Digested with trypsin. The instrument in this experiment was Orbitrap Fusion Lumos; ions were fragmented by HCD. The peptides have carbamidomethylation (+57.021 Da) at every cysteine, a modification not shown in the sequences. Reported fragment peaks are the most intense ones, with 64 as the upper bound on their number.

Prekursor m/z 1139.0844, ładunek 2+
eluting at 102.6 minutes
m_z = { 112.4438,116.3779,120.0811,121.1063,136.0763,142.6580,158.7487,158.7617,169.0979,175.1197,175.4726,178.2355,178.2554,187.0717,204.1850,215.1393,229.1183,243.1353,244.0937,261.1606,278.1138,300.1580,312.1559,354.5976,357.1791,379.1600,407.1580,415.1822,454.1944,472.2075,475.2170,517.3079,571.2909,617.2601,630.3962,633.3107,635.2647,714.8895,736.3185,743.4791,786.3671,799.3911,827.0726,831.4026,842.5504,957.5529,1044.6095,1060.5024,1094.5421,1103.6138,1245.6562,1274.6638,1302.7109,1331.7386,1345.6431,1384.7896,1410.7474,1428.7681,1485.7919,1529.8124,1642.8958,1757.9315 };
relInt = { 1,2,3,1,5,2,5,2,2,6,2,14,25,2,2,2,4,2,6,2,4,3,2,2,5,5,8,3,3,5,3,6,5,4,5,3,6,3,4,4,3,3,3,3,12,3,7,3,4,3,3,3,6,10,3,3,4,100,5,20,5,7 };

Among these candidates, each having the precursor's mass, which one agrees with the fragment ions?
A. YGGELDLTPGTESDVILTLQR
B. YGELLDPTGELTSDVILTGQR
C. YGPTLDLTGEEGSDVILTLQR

Option A.

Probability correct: 0.99
Assignments: y13 (1428.77); y14 (1529.81); y7 (842.55); y12 (1331.74); b4 (407.16); y16 (1757.93); y9 (1044.61); y4 (517.31); b6 (635.26); int GGE (244.09); y1 (175.12); int PGTES (472.21); y15 (1642.90); int GGEL (357.18); a4 (379.16); imm Y (136.08); y5 (630.40); y6 (743.48); y13-H2O (1410.75); int LD (229.12); b6-H2O (617.26); b3 (278.11); int GEL (300.16); b8-H2O (831.40); y13++ (714.89); int GELD (415.18); int GE (187.07); int EL (243.14); int LT (215.14)